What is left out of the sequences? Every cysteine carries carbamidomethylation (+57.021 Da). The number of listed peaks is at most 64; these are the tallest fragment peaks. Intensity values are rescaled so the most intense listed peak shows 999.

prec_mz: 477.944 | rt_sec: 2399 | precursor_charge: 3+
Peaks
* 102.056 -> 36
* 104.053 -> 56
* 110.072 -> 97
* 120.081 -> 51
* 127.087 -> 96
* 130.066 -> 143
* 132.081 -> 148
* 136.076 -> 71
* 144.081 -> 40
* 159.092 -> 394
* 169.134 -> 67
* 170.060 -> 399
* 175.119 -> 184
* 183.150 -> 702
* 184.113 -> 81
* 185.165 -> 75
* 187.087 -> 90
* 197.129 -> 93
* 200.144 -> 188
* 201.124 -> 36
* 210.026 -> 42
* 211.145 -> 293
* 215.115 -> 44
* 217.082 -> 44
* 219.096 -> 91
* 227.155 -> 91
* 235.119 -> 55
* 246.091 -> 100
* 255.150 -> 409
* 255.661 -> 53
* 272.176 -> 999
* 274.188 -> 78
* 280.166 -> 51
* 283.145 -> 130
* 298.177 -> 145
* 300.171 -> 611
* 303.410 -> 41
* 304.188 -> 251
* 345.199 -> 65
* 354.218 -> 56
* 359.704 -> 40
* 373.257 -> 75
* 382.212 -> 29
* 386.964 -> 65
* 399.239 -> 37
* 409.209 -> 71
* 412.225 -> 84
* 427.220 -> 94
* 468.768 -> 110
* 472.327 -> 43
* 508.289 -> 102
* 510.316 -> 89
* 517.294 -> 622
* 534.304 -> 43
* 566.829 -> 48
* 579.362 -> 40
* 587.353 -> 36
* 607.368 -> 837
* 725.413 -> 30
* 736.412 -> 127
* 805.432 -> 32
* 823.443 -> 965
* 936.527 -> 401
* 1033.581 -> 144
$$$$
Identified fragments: imm E = 102.056; imm H = 110.072; imm W = 159.092; internal VP-CO = 169.134; y1 = 175.119; internal PL-CO = 183.150; internal VP = 197.129; internal LS = 201.124; internal PL = 211.145; internal SE = 217.082; internal PH = 235.119; y4²⁺ = 255.661; a2 = 272.176; y2 = 274.188; internal PLS-H2O = 280.166; internal PLS = 298.177; b2 = 300.171; y5²⁺ = 304.188; y9³⁺ = 345.199; y6-H2O²⁺ = 359.704; y3 = 373.257; b3 = 399.239; y7²⁺ = 412.225; internal PLSE = 427.220; y8²⁺ = 468.768; y9-H2O²⁺ = 508.289; y4 = 510.316; y9²⁺ = 517.294; y10²⁺ = 566.829; y5 = 607.368; y6 = 736.412; y7-H2O = 805.432; y7 = 823.443; y8 = 936.527; y9 = 1033.581
Rank 1: WLVPLSEPHVVR - 0.99
Mods: none
Calculated monoisotopic mass: 1430.8034 Da
Share of listed intensity explained: 74%
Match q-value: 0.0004
From protein: Uncharacterized protein (NITINOP_1833, A0A0S4KUD8)
Species: Candidatus Nitrospira
Stretches of unproven order: W1-L2

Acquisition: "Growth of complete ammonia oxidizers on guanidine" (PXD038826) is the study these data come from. This one is from Candidatus Nitrospira inopinata. Cells lysed in urea/thiourea, reduced with DTT, alkylated with iodoacetamide, trypsin digested, desalted on C18 ZipTips; nanoLC-MS on Q Exactive HF, Orbitrap MS 350-1550 m/z at 120,000 resolution. The sample was digested using trypsin. Which instrument and fragmentation? Q Exactive HF and HCD.